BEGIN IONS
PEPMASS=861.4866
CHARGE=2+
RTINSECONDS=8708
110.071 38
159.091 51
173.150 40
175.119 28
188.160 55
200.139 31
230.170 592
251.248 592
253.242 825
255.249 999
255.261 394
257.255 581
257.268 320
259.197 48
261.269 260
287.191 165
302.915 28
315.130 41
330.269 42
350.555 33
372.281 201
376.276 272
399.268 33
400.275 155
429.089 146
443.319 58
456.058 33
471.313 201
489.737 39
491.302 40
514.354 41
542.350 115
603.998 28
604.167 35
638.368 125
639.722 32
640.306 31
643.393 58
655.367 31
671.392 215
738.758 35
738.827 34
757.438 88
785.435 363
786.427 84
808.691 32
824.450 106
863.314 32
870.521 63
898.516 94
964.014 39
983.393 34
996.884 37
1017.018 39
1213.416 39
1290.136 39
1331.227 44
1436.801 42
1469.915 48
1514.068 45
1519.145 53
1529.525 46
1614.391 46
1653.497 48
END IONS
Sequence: (+229.16)-GLAAENIWFDK(+229.16)
Conf.: 99%
Lower-ranked matches: none found
Calculated mass: 1720.9554 Da | Precursor mass error: +1.9 ppm | Share of listed intensity explained: 36% | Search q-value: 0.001 | Order not shown by the fragments: none
Fragment assignments: 159.091 = Imm-W, 230.170 = tag ion, 259.197 = a1+, 287.191 = b1+, 315.130 = internal AEN, 372.281 = a2+, 376.276 = y1+, 400.275 = b2+, 443.319 = a3+, 471.313 = b3+, 491.302 = y2+, 514.354 = a4+, 542.350 = b4+, 638.368 = y3+, 643.393 = a5+, 671.392 = b5+, 757.438 = a6+, 785.435 = b6+, 824.450 = y4+, 870.521 = a7+, 898.516 = b7+

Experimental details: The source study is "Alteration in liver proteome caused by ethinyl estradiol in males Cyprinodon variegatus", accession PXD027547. The sample was taken from Cyprinodon variegatus. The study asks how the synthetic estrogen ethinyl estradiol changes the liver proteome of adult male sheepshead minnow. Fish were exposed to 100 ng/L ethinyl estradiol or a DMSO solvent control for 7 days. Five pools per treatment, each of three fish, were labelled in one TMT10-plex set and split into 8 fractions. Experimental condition: run type: fraction series; material: liver; sex: male; TMT mix: 5 ethinyl estradiol 100 ng/L pools and 5 solvent control (DMSO) pools; time: 7 days exposure. Proteins were cut into peptides with trypsin. The peptides were measured on LTQ Orbitrap Elite.